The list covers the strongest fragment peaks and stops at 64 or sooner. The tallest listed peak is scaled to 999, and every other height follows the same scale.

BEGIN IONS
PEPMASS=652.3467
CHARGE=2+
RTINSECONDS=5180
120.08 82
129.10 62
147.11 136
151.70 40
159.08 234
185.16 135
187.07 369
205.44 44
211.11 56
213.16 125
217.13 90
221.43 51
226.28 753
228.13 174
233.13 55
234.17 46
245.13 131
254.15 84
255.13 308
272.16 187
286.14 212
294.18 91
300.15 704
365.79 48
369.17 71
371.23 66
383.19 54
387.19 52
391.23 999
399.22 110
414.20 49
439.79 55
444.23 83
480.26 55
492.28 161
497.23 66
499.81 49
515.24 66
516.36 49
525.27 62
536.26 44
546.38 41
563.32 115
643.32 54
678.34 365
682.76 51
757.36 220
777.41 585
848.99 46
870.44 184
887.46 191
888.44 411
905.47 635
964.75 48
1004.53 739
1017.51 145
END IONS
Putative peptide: N[Deamidated]AIVQVDATPFK (confident)
Modifications: deamidation on N1; Mass error: -2.4 ppm; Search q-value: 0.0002; Source protein: 40S ribosomal protein S8 (CHLRE_06g272800v5, A8HVQ1); Organism: Chlamydomonas reinhardtii
Explained peaks:
- y1, 147.11
- y2, 294.18
- y3, 391.23
- y4, 492.28
- y5, 563.32
- y6, 678.34
- y7, 777.41
- y8, 905.47
- y9, 1004.53
- b2, 187.07
- b3, 300.15
- b4, 399.22
- y1-18, 129.10
- y8-18, 887.46
- y8-17, 888.44
- y8-18^2, 444.23
- a2, 159.08
- a3, 272.16
- a4, 371.23
- int IV-28, 185.16
- int IV, 213.16
- int PF-28, 217.13
- int VQ, 228.13
- int PF, 245.13
- int VDA, 286.14
- int VDAT, 387.19
- int QVDA, 414.20
- imm F, 120.08

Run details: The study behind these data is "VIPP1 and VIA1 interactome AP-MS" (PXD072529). The study covers Synechocystis sp. PCC 6803 and Chlamydomonas reinhardtii. The sample: extract: co-immunoprecipitation eluate, in-gel trypsin digest. Enzyme: trypsin. How were the ions fragmented? By HCD.